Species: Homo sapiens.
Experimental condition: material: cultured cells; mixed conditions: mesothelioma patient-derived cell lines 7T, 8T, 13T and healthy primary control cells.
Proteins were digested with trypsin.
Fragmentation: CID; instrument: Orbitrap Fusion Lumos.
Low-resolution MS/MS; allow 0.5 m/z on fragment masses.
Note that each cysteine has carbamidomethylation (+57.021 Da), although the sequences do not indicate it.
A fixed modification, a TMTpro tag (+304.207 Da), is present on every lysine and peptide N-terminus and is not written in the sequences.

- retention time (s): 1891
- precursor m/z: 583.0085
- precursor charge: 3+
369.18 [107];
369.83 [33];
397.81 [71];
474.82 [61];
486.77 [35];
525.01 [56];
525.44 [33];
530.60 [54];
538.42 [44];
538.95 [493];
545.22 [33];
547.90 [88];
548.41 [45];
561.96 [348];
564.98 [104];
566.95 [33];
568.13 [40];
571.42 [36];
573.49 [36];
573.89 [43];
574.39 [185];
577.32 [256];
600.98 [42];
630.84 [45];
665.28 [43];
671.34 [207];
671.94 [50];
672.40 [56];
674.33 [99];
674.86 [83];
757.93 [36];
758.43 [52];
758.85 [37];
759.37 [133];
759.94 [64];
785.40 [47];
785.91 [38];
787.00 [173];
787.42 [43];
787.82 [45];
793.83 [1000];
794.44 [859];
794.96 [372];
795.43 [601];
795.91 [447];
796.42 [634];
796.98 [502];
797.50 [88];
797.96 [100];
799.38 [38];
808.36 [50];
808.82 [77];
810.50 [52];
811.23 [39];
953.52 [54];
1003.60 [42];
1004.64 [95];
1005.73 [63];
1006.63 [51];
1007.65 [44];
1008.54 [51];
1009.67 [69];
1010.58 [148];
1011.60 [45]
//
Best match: KGPGQPSSPQR
Assignment confidence: 99%
PTMs: only the fixed ones
Mass error: +0.2 ppm
Matched intensity: 29%
Bonds covered: 7 of 10
Species: Homo sapiens
Neutral mass: 1746.004 Da
Matched peaks:
* 574.39 = y5
* 671.34 = y6
* 799.38 = y7
* 953.52 = y9
* 1010.58 = y10
* 369.18 = b1++
* 794.44 = b2
* 538.95 = b5++
* 674.33 = b8++
* 787.00 = b10++
* 577.32 = precursor-H2O+++
* 1011.60 = y10 iso1